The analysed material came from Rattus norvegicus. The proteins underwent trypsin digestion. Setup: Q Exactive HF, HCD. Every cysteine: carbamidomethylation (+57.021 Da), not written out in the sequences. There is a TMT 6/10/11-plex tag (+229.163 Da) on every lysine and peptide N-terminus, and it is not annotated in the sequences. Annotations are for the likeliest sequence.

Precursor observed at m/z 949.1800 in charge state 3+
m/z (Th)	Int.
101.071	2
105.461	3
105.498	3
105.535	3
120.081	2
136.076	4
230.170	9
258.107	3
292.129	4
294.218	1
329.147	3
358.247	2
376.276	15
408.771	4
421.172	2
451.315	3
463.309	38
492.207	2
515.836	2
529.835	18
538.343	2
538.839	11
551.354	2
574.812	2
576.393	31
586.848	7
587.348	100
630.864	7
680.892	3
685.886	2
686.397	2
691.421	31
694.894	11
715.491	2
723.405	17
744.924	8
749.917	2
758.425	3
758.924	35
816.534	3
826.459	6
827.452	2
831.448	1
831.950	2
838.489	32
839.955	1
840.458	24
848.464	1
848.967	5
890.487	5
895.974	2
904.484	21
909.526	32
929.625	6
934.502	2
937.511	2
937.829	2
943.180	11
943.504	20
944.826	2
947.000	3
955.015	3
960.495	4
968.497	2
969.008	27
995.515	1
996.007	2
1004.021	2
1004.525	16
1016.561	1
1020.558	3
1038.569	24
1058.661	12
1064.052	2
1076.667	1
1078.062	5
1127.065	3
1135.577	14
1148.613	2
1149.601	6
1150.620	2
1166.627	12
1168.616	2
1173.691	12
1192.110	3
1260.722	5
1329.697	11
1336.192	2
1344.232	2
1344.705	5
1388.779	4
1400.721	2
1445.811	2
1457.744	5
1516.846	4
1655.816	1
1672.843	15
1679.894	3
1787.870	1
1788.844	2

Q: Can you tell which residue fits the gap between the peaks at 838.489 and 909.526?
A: Delta = 71.037; match: alanine (A) (residue mass 71.037).

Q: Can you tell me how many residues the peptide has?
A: It contains 19 residues.

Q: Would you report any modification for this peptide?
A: Yes, namely deamidation on N6.

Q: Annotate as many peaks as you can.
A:
376.276,y1
463.309,y2
576.393,y3
691.421,y4
838.489,y5
909.526,y6
1038.569,y7
1166.627,y8
1329.697,y9
1400.721,y10
1457.744,y11
1672.843,y13
1787.870,y14
294.218,b1^2+
715.491,b2
358.247,b2^2+
816.534,b3
408.771,b3^2+
929.625,b4
1058.661,b5
529.835,b5^2+
1173.691,b6
587.348,b6^2+
1260.722,b7
630.864,b7^2+
1388.779,b8
694.894,b8^2+
1445.811,b9
723.405,b9^2+
1516.846,b10
758.924,b10^2+
1679.894,b11
840.458,b11^2+
904.484,b12^2+
969.008,b13^2+
1004.525,b14^2+
1078.062,b15^2+
1135.577,b16^2+
1192.110,b17^2+
1020.558,y7-H2O
1148.613,y8-H2O
1149.601,y8-NH3
574.812,y8-H2O^2+
1655.816,y13-NH3
685.886,b8-H2O^2+
749.917,b10-H2O^2+
831.448,b11-H2O^2+
831.950,b11-NH3^2+
895.974,b12-NH3^2+
960.495,b13-NH3^2+
995.515,b14-H2O^2+
996.007,b14-NH3^2+
1127.065,b16-NH3^2+
943.180,precursor-H2O^3+
943.504,precursor-NH3^3+
258.107,int(QE)
292.129,int(YQ)
329.147,int(QEA)
421.172,int(YQE)
492.207,int(AYQE)
101.071,imm Q
120.081,imm F
136.076,imm Y
230.170,tag ion

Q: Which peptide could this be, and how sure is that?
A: KQTIEN[Deamidated]SQGAYQEAFDISK (secure)